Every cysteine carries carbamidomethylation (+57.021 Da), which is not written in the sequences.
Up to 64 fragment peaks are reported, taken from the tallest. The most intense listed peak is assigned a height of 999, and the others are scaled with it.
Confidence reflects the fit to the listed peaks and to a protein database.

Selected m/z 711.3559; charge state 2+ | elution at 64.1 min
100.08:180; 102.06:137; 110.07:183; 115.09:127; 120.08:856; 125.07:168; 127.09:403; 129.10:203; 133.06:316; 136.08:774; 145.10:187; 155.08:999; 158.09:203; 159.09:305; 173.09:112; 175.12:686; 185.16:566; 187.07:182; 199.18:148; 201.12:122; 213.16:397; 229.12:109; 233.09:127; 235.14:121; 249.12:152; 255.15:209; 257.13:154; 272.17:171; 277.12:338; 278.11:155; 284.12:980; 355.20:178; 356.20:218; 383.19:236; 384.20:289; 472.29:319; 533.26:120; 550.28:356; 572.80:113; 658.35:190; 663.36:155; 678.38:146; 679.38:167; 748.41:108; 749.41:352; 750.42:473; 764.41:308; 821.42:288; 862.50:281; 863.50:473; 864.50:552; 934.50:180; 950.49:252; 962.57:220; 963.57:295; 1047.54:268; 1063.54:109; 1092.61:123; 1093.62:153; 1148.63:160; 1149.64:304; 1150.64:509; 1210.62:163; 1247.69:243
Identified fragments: {"imm(F)": 120.08, "imm(Y)": 136.08, "y1-NH3": 158.09, "imm(W)": 159.09, "y1": 175.12, "b2": 278.11, "y4-NH3": 533.26, "y4": 550.28, "y9^2": 572.80, "y5": 663.36, "y6": 764.41, "y7": 950.49, "y8": 1047.54}
Interpretation: YNPPWTIPMFR - near certain, 99%
Calculated mass: 1420.6962 Da
Mass error: +0.8 ppm
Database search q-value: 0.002
Order taken from the database: Y1-N2, P8-F10
Likely interfering peptide: IVFELYADVTPR (2+), giving b2 213.16, y2 272.17, y4 472.29, y6 658.35, y7 821.42, y8 934.50, y9 1063.54, y10 1210.62

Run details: Protein digestion was performed with trypsin. Fragmentation by HCD.